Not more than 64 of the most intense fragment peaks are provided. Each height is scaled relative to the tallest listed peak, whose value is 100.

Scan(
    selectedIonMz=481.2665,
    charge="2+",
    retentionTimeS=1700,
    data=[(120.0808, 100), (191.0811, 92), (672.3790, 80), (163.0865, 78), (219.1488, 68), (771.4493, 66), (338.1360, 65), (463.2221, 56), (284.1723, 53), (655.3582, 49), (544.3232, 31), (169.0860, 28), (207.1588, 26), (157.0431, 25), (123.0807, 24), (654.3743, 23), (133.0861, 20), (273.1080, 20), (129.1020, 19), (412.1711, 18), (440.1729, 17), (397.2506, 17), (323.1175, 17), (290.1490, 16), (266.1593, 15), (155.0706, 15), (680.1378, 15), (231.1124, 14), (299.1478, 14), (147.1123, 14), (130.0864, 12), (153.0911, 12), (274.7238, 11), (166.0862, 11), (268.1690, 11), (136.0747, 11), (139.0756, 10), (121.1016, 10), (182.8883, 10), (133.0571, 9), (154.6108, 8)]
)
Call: [+43.0058]-FVQFIHK, near certain
Chemical formula: C47H68N12O10
Calculated monoisotopic mass: 960.5181 Da
Precursor error: +0.3 ppm
Matched intensity: 53%
Bonds covered: 6 of 6
Organism: Homo sapiens
Measured neutral mass: 960.518 Da
Stretches of unproven order: none
Peak identities:
y1 147.1123
y2 284.1723
y3 397.2506
y4 544.3232
y5 672.3790
y6 771.4493
b1 191.0811
b2 290.1490
y1-18 129.1020
y1-17 130.0864
y2-18 266.1593
y5-17 655.3582
a1 163.0865
imm(F) 120.0808

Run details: Organism of origin: Homo sapiens. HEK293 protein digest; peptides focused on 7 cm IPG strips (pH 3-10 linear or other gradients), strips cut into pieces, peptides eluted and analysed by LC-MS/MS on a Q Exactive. Recorded for this sample: run type: fraction series; strain: HEK293; material: cells; fraction: 18. The protease used was trypsin. The data were collected using HCD fragmentation.